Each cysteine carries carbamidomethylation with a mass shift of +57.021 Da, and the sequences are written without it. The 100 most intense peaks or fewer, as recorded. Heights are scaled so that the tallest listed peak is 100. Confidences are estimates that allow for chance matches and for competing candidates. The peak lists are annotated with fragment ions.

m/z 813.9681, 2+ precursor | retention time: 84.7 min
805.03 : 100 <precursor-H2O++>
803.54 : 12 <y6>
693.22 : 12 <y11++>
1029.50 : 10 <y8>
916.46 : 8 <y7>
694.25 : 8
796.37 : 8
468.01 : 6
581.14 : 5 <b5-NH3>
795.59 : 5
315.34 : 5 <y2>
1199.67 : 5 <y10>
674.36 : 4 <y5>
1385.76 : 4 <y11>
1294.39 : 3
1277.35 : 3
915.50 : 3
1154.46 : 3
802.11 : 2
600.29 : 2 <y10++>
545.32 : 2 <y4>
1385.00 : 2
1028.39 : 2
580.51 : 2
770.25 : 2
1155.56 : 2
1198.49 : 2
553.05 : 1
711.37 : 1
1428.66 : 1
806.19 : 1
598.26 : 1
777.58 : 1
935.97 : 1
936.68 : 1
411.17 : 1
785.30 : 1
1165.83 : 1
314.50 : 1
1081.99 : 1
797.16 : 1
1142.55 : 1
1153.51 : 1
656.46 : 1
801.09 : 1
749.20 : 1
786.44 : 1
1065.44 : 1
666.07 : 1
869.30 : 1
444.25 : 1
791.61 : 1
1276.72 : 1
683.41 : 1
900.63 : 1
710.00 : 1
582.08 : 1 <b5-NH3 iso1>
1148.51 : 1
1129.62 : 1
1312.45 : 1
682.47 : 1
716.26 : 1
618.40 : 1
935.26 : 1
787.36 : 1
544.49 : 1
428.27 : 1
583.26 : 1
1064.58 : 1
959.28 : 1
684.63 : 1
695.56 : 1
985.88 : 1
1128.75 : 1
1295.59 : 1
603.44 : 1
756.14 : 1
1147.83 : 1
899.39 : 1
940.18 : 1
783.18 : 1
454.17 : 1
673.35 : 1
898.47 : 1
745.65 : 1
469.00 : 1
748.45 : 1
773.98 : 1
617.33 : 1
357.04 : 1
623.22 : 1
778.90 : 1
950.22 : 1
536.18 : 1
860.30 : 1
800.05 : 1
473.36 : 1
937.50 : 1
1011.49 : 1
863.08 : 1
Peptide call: QLWGLLIEETEK[Label:13C(6)]R[Label:13C(6)]
Probability correct: 99%
Could also be: none
Modifications: a heavy SILAC label on K12 and a heavy SILAC label on R13; Chemical formula: C61[13C]12H119N19O22; Mass error: +2.3 ppm; Cleavages seen: 8 of 12; Protein: Spectrin beta chain, non-erythrocytic 1 (Sptbn1, Q62261); Position in protein: 1572-1584; Measured neutral mass: 1625.922 Da

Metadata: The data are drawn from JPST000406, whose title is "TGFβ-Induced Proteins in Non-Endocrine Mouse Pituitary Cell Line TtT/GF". Taxon: Mus musculus. Digestion protease: trypsin. These spectra were measured on LTQ Orbitrap. Low-resolution MS/MS; allow 0.5 m/z on fragment masses.